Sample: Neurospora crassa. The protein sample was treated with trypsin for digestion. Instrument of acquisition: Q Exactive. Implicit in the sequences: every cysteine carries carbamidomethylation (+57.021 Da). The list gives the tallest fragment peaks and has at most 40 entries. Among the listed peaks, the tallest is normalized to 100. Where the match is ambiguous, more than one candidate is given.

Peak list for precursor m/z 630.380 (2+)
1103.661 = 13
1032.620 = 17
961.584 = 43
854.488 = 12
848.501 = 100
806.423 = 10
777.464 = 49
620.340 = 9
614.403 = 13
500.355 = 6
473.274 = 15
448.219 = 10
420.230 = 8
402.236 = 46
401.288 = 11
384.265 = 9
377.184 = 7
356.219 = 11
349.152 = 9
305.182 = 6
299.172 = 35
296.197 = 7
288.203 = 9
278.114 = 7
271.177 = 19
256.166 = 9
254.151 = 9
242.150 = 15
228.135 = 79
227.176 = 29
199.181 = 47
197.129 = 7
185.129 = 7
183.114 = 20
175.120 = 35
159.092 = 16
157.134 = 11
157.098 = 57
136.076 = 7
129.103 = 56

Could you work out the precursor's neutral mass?
It comes to 1258.745 Da, via (m/z − 1.00728) × 2.

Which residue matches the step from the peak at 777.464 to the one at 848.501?
The observed gap, 71.037, agrees with the residue mass of alanine (A), 71.037.

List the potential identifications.
GVAAIAYNVLLR, 0.99

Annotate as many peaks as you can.
175.120 is y1+; 288.203 is y2+; 401.288 is y3+; 500.355 is y4+; 614.403 is y5+; 777.464 is y6+; 848.501 is y7+; 961.584 is y8+; 1032.620 is y9+; 1103.661 is y10+; 157.098 is b2+; 228.135 is b3+; 299.172 is b4+; 271.177 is y2-NH3+; 384.265 is y3-NH3+; 129.103 is a2+; 157.134 is int AI-CO; 185.129 is int AI; 199.181 is int LL-CO; 227.176 is int LL; 242.150 is int VAA; 256.166 is int AAI; 278.114 is int YN; 349.152 is int AYN; 377.184 is int YNV; 448.219 is int AYNV; 136.076 is imm Y

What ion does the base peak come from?
Peak m/z 848.501 -> y7+: the last 7 residues (AYNVLLR), charge 1+.

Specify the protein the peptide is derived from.
Mitochondrial outer membrane protein porin (B7H23.070, P07144), residues 241 to 252.

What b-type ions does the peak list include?
b2, b3 and b4.